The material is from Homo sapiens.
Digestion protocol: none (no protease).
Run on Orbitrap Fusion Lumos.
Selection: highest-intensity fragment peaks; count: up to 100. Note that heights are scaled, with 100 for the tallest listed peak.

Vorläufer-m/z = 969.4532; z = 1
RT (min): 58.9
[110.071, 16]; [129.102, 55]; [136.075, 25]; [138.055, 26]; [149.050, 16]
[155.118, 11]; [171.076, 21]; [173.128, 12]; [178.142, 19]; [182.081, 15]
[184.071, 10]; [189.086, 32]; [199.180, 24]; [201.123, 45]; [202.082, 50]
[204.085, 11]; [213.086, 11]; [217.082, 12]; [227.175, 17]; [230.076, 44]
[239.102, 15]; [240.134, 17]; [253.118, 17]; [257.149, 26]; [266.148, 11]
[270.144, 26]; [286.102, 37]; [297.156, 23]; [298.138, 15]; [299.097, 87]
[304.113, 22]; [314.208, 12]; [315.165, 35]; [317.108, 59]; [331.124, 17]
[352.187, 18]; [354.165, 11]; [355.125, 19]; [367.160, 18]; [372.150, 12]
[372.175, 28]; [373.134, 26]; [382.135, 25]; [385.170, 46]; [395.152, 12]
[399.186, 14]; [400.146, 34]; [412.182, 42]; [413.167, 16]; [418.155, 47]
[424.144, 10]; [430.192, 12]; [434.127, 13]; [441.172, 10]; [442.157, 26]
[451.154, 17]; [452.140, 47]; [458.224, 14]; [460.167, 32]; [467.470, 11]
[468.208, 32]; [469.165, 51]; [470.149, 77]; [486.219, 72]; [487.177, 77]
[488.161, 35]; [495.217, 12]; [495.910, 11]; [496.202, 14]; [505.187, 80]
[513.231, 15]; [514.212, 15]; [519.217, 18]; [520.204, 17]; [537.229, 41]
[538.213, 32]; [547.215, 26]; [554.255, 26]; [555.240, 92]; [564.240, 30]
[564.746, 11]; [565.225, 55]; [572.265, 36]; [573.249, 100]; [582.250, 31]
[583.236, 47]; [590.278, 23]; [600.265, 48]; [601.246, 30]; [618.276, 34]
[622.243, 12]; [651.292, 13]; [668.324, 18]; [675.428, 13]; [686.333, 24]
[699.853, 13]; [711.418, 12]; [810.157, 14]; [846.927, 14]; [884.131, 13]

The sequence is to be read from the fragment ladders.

The precursor sits at m/z 969.4532 with charge 1+, so the neutral mass is 968.446 Da.

The y ladder begins at 19.018 (water plus a proton) and is read from the C-terminus:
y1 182.081: +163.063 = Y
y2 239.102: +57.021 = G
y3 352.187: +113.085 = L/I
Delta (MH+ - last y): 617.27 = an unassigned stretch

From the N-terminus, the b series, with one proton (1.007) as its origin:
b2 189.086: +188.079 = a gap that fits G + M, or S + T (order open)
b3 304.113: +115.027 = D
b4 418.155: +114.042 = N
b5 505.187: +87.032 = S
b6 618.276: +113.089 = L/I
Gap between the last b ion and the whole peptide (MH+, less water): 333.17 = a gap that fits F + W (order open)

What the steps support is [188.079]DNSLLGY; they leave the rest open. L is written for L/I.

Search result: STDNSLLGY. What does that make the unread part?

Gap 188.079 -> ST (188.080)
Its calculated mass is 968.445 Da, and the precursor gives 968.446.

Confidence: confident, 99%
Explained peaks: imm. Y (136.08) | y1 (182.08) | b2 (189.09) | y2 (239.10) | b3 (304.11) | y3 (352.19) | b4-H2O (400.15) | b4 (418.16) | b5-H2O (487.18) | b5-NH3 (488.16) | b5 (505.19) | a6 (590.28) | b6-H2O (600.27) | b6-NH3 (601.25) | b6 (618.28)